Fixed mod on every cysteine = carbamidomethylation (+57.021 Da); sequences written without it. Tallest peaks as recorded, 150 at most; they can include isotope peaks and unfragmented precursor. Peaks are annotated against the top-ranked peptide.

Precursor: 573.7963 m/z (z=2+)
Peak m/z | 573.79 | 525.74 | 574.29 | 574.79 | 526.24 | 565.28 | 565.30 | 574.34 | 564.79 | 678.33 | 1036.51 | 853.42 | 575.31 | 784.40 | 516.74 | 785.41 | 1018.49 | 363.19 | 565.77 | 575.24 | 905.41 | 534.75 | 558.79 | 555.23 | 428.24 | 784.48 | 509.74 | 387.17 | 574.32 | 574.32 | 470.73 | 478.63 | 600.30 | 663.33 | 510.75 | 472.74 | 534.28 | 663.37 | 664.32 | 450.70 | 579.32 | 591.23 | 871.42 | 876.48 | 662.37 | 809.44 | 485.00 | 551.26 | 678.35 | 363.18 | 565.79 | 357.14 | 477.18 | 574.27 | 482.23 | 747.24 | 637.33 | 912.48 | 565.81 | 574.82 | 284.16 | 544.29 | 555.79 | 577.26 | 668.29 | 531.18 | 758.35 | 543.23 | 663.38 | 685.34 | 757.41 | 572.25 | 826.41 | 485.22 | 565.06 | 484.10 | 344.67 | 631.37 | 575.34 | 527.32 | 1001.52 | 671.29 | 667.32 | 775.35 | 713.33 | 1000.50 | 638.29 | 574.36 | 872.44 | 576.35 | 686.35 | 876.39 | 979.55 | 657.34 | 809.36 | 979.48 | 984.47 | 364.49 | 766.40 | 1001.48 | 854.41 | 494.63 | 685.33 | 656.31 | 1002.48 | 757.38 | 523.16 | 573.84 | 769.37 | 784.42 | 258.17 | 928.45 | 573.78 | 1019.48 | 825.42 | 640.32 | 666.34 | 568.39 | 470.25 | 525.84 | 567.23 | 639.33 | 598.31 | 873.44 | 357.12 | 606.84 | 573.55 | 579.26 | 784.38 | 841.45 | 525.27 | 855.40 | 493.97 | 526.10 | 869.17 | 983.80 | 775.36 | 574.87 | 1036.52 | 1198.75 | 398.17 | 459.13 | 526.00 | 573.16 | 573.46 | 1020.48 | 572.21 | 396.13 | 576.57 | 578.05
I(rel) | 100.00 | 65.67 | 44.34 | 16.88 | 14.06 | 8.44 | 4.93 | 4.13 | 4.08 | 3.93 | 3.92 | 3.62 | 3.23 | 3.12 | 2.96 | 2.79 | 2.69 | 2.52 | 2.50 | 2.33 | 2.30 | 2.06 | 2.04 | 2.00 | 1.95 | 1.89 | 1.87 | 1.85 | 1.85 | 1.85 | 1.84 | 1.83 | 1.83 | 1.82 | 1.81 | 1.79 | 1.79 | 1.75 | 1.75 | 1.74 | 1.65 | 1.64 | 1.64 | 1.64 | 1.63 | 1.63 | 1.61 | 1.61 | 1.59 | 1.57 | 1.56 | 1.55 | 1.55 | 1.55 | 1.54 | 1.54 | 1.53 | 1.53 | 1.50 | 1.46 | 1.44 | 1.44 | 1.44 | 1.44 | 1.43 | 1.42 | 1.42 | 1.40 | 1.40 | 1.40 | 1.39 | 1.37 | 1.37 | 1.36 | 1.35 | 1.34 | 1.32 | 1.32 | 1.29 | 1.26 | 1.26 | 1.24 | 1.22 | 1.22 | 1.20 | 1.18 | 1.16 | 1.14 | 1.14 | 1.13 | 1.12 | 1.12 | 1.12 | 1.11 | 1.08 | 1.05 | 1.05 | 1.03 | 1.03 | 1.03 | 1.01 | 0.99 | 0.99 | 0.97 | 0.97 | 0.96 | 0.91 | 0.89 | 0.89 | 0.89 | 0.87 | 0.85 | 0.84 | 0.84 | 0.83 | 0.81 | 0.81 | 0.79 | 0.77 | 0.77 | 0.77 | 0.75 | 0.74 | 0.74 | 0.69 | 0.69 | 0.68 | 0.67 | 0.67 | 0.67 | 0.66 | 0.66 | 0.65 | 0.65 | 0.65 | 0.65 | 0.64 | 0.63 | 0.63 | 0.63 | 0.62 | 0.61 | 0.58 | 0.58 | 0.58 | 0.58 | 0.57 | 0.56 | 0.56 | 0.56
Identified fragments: 363.18 [y3]; 662.37 [y6]; 905.41 [y7]; 1018.49 [y8]; 509.74 [y8^2]; 485.22 [b3]; 685.33 [b5]; 784.40 [b6]; 871.42 [b7]; 555.23 [b4-NH3]; 667.32 [b5-H2O]; 668.29 [b5-NH3]; 766.40 [b6-H2O]; 853.42 [b7-H2O]; 854.41 [b7-NH3]; 657.34 [a5]; 564.79 [p-H2O^2]; 565.28 [p-NH3^2]; 573.79 [p^2]; 565.30 [p-H2O^2 13C]; 565.79 [p-H2O^2 13C2]; 574.29 [p^2 13C]; 663.38 [y6 13C]; 785.41 [b6 13C]; 1019.48 [y8 13C]; 1020.48 [y8 13C2]
Ranked matches:
  KLY[+79.9663]SLVSEK: very strong
Modified residues: phosphorylation on Y3
Elemental formula: C49H84N11O18P
Calculated mass: 1145.5733 Da
Error: +4.1 ppm
Matched intensity: 44%
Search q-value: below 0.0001
Residues whose order the peaks leave open: S4-L5, E8-K9

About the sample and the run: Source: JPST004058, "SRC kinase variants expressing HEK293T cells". The sample was prepared from Homo sapiens. Conditions of this sample: strain: HEK293T; material: cell lysate; extract: TiO2 phosphopeptide enrichment. The proteins had been digested by trypsin.